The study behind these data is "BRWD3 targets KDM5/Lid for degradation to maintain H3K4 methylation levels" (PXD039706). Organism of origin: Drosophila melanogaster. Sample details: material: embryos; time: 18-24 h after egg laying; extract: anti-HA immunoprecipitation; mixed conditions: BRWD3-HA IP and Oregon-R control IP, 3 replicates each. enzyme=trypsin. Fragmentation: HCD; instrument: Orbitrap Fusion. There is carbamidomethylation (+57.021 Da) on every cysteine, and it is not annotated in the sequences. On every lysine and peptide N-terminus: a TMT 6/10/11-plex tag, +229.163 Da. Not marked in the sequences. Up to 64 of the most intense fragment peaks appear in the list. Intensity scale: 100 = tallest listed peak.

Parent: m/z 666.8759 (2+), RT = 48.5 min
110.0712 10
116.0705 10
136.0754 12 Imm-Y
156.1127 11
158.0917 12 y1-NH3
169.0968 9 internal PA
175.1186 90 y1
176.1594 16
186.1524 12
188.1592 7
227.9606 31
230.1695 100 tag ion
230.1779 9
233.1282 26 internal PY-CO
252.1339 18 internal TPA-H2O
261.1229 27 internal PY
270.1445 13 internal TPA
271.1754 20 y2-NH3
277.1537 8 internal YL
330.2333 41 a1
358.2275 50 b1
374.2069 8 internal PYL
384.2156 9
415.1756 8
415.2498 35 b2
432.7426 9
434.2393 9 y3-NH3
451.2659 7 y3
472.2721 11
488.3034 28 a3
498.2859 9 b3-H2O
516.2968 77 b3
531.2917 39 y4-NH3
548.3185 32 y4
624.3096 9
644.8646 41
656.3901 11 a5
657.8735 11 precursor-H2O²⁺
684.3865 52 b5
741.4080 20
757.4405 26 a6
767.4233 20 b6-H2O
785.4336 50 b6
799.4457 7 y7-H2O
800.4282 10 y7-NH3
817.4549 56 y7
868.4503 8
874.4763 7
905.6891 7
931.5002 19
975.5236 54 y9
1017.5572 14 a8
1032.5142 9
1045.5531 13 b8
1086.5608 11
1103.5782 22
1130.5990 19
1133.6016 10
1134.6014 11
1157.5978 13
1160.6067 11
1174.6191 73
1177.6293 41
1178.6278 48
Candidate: QGTPATPYLR, probability 0.99
Mass error: -2.1 ppm | Protein match: Nuclear pore complex protein Nup153 (Nup153, Q9VXE6) | Order not fixed by the main ion series: P4-A5